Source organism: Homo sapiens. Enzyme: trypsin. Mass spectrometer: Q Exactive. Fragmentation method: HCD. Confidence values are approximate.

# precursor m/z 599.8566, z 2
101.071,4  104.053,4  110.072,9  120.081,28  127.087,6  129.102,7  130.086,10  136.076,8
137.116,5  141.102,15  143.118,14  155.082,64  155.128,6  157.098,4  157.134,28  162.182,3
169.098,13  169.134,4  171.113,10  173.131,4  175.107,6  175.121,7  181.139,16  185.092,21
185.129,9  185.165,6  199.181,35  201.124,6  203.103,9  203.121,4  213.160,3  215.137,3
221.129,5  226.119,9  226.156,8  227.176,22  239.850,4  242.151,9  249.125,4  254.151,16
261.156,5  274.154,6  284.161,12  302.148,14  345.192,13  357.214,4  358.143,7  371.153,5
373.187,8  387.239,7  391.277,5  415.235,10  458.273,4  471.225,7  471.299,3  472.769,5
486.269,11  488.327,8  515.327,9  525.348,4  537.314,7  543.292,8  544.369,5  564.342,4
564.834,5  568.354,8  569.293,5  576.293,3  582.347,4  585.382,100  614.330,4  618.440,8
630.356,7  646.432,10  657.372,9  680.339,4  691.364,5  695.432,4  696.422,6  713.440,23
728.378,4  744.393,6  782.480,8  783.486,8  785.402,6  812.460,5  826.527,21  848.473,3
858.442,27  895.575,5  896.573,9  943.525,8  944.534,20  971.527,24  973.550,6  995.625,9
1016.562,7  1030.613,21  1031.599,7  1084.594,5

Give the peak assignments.
- y1 +R(+6), 181.14
- y3 +PL, 391.28
- y4 +P, 488.33
- y5 +P, 585.38
- y6 +Q, 713.44
- y7 +L, 826.53
- y9 +GF, 1030.61
- y10 2+ +P, 564.34
- b2 +AP, 169.10
- b3 +G, 226.12
- b4 +F, 373.19
- b5 +L, 486.27
- b6 +Q, 614.33
- y4-NH3, 471.30
- y5-NH3, 568.35
- a2, 141.10
- a4, 345.19
- a5, 458.27
- PGF internal, 302.15
- PGFL internal, 415.24
- PGFLQ internal, 543.29
- imm(Q), 101.07
- imm(F), 120.08

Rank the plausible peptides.
* APGFLQPPPLR(+6): confident

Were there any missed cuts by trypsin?
It has none.

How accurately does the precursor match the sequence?
Expected m/z 599.8556; deviation +1.7 ppm.

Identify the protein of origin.
Polyadenylate-binding protein-interacting protein 1 (PAIP1, Q9H074), residues 50 to 60.